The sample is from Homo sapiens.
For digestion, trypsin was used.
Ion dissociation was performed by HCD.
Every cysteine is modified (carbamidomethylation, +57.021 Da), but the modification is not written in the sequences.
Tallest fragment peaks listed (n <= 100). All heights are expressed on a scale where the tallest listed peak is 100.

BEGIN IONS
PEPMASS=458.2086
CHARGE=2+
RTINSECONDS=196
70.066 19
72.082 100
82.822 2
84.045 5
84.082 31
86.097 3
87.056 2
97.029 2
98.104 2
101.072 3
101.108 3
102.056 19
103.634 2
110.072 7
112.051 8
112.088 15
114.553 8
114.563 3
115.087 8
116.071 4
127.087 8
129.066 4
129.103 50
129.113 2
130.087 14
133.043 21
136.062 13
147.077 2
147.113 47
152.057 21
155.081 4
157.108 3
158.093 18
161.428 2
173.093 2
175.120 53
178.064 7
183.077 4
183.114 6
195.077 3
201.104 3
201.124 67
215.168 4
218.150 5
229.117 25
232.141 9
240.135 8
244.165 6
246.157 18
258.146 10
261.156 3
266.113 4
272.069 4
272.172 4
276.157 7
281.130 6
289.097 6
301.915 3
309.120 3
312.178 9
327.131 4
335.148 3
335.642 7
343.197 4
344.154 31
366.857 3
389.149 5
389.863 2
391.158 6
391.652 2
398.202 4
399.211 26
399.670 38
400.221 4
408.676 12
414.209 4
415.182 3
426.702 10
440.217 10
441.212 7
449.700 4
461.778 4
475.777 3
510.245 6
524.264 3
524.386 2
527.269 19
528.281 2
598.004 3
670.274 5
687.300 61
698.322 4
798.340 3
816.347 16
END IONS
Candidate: VECQSHR
Estimated confidence: almost certain
PTMs: only the fixed ones; Precursor mass error: -0.2 ppm; Explained intensity: 56%; Backbone bonds with an ion: 6 of 6; Species: Homo sapiens; Residues whose order the peaks leave open: none
Peak labels: 72.082: imm. V, 84.045: imm. E-H2O, 101.072: imm. Q, 102.056: imm. E, 110.072: imm. H, 112.088: imm. R-NH3, 129.113: imm. R, 133.043: imm. C(cam), 157.108: y1-H2O+, 158.093: y1-NH3+, 175.120: y1+, 201.124: a2+, 229.117: b2+, 289.097: internal-CQ, 312.178: y2+, 335.148: y5-H2O++, 335.642: y5-NH3++, 344.154: y5++, 389.149: b3+, 399.211: y3+, 399.670: y6-H2O++, 408.676: y6++, 449.700: prec-NH3++, 510.245: y4-NH3+, 527.269: y4+, 670.274: y5-NH3+, 687.300: y5+, 816.347: y6+